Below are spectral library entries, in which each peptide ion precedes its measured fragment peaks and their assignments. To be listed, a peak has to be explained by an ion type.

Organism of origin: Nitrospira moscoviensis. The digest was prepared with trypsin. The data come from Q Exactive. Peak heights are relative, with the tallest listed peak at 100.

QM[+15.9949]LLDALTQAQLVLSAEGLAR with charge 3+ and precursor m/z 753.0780
-----
#1 peak 158.092 I=9 <y1-NH3>
#2 peak 159.078 I=10 <internal-SA>
#3 peak 171.112 I=12 <internal-GL>
#4 peak 173.127 I=22 <internal-LS-CO>
#5 peak 175.118 I=75 <y1>
#6 peak 183.112 I=11 <internal-LS-H2O>
#7 peak 185.164 I=22 <internal-LV-CO>
#8 peak 187.142 I=13 <internal-LT-CO>
#9 peak 197.128 I=26 <internal-LT-H2O>
#10 peak 199.180 I=12 <internal-LL-CO>
#11 peak 200.102 I=27 <internal-QA>
#12 peak 201.122 I=11 <internal-LS>
#13 peak 212.101 I=14 <b2-CH4SO>
#14 peak 213.159 I=24 <internal-LV>
#15 peak 215.138 I=10 <internal-LT>
#16 peak 227.174 I=10 <internal-LL>
#17 peak 230.111 I=31 <internal-TQ>
#18 peak 242.149 I=11 <internal-QL>
#19 peak 246.155 I=21 <y2>
#20 peak 259.074 I=23 <b2-NH3>
#21 peak 300.157 I=8 <y6-NH3^2+>
#22 peak 313.187 I=7 <internal-AQL>
#23 peak 328.161 I=17 <internal-QAQ>
#24 peak 371.178 I=11 <b3-H2O>
#25 peak 372.154 I=28 <b3-NH3>
#26 peak 416.259 I=52 <y4>
#27 peak 429.209 I=9 <internal-TQAQ>
#28 peak 485.243 I=14 <b4-NH3>
#29 peak 545.302 I=22 <y5>
#30 peak 599.280 I=15 <b5-H2O>
#31 peak 600.268 I=15 <b5-NH3>
#32 peak 616.335 I=45 <y6>
#33 peak 670.317 I=13 <b6-H2O>
#34 peak 671.309 I=14 <b6-NH3>
#35 peak 688.339 I=44 <b6>
#36 peak 703.372 I=85 <y7>
#37 peak 801.418 I=35 <b7>
#38 peak 816.455 I=100 <y8>
#39 peak 884.450 I=14 <b8-H2O>
#40 peak 915.518 I=83 <y9>
#41 peak 1028.598 I=42 <y10>
#42 peak 1156.662 I=14 <y11>
#43 peak 1227.698 I=11 <y12>
-----
Conf.: confident, 99%